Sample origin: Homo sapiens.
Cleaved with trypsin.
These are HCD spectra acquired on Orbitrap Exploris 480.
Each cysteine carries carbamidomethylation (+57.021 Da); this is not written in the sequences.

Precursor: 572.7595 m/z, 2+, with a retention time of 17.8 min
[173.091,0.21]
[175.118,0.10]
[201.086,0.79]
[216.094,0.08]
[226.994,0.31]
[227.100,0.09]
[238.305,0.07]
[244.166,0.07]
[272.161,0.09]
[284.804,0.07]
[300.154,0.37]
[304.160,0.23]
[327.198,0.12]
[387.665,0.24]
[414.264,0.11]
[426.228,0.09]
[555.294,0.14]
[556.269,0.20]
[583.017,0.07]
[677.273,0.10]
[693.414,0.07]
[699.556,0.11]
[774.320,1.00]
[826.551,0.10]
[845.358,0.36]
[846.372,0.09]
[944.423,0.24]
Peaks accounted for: y1 +R = 175.118; y2 +E = 304.160; y5 +EED = 677.273; y6 +P = 774.320; y6^2 = 387.665; y7 +A = 845.358; y8 +V = 944.423; b2 +AE = 201.086; b3 +V = 300.154; a2 = 173.091; a3 = 272.161; int PE = 227.100
Peptide: AEVAPEEDER
Probability: 0.99
PTMs: none
Formula: C46H73N13O21
Error: +0.0 ppm
Share of listed intensity explained: 69%
Protein: Cyclic AMP-dependent transcription factor ATF-3 (ATF3, P18847)
Organism: Homo sapiens
Order not fixed by the main ion series: A1-E2, E6-D8